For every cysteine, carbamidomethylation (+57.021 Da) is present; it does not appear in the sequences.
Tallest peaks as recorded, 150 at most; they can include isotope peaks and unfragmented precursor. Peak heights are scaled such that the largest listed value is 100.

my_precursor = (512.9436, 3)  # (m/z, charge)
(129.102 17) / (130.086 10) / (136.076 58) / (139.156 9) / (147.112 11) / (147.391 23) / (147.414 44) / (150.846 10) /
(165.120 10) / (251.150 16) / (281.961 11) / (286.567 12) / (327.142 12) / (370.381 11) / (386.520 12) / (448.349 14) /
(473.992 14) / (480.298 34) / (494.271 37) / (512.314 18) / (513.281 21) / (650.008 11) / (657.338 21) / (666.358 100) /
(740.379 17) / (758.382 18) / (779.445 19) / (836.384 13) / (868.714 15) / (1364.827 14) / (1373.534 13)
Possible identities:
1. HIATAYTIGEPVHK - 0.99
Modified residues: none
Molecular formula: C70H109N19O20
Precursor mass error: -0.4 ppm
Explained intensity: 55%
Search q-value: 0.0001
Observed mass: 1535.809 Da
Residues the ladder does not order: H1-I2, A3-A5, G9-E10, P11-H13
Assignments: y1-H2O = 129.10; y1-NH3 = 130.09; imm(Y) = 136.08; y1 = 147.11; b2 = 251.15; y4 = 480.30; b5 = 494.27; b6 = 657.34; y6 = 666.36; b7-H2O = 740.38; b7 = 758.38; y7 = 779.45

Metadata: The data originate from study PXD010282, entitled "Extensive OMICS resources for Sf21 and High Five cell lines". The study covers Spodoptera frugiperda and Trichoplusia ni. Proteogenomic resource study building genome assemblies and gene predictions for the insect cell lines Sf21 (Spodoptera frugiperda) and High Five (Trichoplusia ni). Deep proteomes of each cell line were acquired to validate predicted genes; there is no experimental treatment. The sample: strain: High Five; material: cells; extract: tryptic peptides, high pH reversed-phase prefractionated; method: MaxQuant Andromeda peak list, HCD FTMS. The proteins underwent trypsin digestion. Fragments with a clear isotope pattern were recalculated as singly charged ions.